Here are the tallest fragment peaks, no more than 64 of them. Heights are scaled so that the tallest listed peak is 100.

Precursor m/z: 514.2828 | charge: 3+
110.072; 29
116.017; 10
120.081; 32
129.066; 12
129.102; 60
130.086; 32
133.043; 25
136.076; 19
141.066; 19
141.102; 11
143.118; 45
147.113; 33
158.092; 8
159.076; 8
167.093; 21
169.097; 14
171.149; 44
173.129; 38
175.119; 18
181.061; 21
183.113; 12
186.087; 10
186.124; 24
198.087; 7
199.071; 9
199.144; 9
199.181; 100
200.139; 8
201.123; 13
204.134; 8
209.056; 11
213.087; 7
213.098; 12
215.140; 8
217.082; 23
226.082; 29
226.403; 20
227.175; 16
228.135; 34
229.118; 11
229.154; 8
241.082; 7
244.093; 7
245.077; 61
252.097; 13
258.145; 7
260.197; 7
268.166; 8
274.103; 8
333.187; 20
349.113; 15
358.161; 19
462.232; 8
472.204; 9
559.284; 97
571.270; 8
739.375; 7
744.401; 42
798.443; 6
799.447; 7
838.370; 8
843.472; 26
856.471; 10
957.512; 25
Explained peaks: y1-NH3 158.092 | y1 175.119 | a2 199.181 | b2 227.175 | y3 333.187 | internal IDE 358.161 | y4 462.232 | internal DELN 472.204 | y5 559.284 | y6 744.401 | y7 843.472 | y8 957.512
What it could be:
1. IIDELNVK(cam)PEGTR (0.90)
Modified residues: carbamidomethylation on K8
Elemental formula: C66H113N19O23
Mass error: +0.6 ppm
Intensity explained: 30%
Bond coverage: 8 of 12
Measured neutral mass: 1539.827 Da

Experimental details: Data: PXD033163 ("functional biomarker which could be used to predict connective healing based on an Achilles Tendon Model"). The biological material was derived from Homo sapiens. Recorded for this sample: material: Achilles tendon biopsy; clinical group: acute Achilles tendon rupture; method: C18 nanoLC, Q Exactive HF, data-dependent HCD. Enzymatic digestion was performed using trypsin. How were the ions fragmented? By HCD.